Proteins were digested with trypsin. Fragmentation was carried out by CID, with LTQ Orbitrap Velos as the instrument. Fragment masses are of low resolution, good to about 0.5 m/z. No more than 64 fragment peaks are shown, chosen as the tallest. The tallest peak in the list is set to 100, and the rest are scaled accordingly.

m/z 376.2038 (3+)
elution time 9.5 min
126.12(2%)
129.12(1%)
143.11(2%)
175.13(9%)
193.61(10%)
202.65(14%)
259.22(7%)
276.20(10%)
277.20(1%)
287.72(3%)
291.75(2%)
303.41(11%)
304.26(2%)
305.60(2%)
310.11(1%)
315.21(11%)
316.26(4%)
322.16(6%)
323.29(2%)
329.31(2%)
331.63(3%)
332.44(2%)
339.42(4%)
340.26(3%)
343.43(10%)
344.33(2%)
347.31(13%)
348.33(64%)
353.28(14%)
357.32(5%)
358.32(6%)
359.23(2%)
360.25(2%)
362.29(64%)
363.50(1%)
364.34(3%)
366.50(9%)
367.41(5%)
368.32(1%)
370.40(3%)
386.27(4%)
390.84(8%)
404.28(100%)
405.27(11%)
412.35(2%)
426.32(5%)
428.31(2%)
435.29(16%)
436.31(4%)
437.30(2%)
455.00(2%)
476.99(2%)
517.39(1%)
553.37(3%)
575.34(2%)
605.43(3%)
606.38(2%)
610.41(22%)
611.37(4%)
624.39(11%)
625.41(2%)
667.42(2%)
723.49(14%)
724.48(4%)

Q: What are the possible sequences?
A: QEKGHISATR (prob. 0.90)

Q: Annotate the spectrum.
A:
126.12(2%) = ?
129.12(1%) = ?
143.11(2%) = ?
175.13(9%) = y1+
193.61(10%) = b3++
202.65(14%) = ?
259.22(7%) = y2-NH3+
276.20(10%) = y2+
277.20(1%) = ?
287.72(3%) = ?
291.75(2%) = ?
303.41(11%) = ?
304.26(2%) = ?
305.60(2%) = ?
310.11(1%) = ?
315.21(11%) = ?
316.26(4%) = ?
322.16(6%) = ?
323.29(2%) = ?
329.31(2%) = ?
331.63(3%) = ?
332.44(2%) = ?
339.42(4%) = ?
340.26(3%) = ?
343.43(10%) = ?
344.33(2%) = ?
347.31(13%) = y3+ or b6++
348.33(64%) = ?
353.28(14%) = ?
357.32(5%) = ?
358.32(6%) = a3+
359.23(2%) = ?
360.25(2%) = ?
362.29(64%) = y7-H2O++
363.50(1%) = ?
364.34(3%) = ?
366.50(9%) = ?
367.41(5%) = ?
368.32(1%) = ?
370.40(3%) = ?
386.27(4%) = b3+
390.84(8%) = b7++
404.28(100%) = ?
405.27(11%) = ?
412.35(2%) = ?
426.32(5%) = ?
428.31(2%) = ?
435.29(16%) = y8++
436.31(4%) = ?
437.30(2%) = ?
455.00(2%) = ?
476.99(2%) = ?
517.39(1%) = ?
553.37(3%) = ?
575.34(2%) = ?
605.43(3%) = ?
606.38(2%) = ?
610.41(22%) = ?
611.37(4%) = ?
624.39(11%) = ?
625.41(2%) = ?
667.42(2%) = ?
723.49(14%) = ?
724.48(4%) = ?

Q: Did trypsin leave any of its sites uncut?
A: 1 missed: after K3.

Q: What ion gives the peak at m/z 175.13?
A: m/z 175.13 corresponds to y1+, i.e. the last residue (R), charge 1+.